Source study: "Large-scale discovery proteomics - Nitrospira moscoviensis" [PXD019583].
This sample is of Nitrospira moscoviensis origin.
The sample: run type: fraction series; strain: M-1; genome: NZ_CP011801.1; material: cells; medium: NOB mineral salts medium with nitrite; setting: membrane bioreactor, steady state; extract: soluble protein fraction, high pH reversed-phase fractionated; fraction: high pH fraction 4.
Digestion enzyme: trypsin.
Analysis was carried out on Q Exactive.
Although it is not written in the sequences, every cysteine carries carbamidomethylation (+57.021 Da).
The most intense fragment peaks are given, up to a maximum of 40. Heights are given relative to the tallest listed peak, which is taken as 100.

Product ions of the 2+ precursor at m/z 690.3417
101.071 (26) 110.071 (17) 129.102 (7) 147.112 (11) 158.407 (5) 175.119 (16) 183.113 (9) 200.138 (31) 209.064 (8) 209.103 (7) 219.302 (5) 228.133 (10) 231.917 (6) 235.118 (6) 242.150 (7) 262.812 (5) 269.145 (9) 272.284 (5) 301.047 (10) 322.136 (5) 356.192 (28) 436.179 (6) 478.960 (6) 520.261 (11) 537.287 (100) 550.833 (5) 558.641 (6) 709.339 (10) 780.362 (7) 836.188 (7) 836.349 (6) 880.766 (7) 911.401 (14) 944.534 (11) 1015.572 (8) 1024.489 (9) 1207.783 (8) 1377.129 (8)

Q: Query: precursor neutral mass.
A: The calculation (m/z − 1.00728) × 2 returns 1378.669 Da.

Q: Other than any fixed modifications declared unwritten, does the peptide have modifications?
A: No, nothing to report.

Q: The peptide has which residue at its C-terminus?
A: R, arginine.

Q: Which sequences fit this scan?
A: NLQLMAGDPHQR
ID confidence: 0.99

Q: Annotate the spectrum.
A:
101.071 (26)[immonium Q] 110.071 (17)[immonium H] 129.102 (7)[?] 147.112 (11)[?] 158.407 (5)[?] 175.119 (16)[y1+] 183.113 (9)[?] 200.138 (31)[a2+] 209.064 (8)[?] 209.103 (7)[?] 219.302 (5)[?] 228.133 (10)[b2+] 231.917 (6)[?] 235.118 (6)[int(PH)] 242.150 (7)[int(LQ)] 262.812 (5)[?] 269.145 (9)[?] 272.284 (5)[?] 301.047 (10)[?] 322.136 (5)[?] 356.192 (28)[b3+] 436.179 (6)[?] 478.960 (6)[?] 520.261 (11)[y4-NH3+] 537.287 (100)[y4+] 550.833 (5)[?] 558.641 (6)[?] 709.339 (10)[y6+] 780.362 (7)[y7+] 836.188 (7)[?] 836.349 (6)[?] 880.766 (7)[?] 911.401 (14)[y8+] 944.534 (11)[?] 1015.572 (8)[?] 1024.489 (9)[y9+] 1207.783 (8)[?] 1377.129 (8)[?]

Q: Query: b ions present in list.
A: b2 and b3.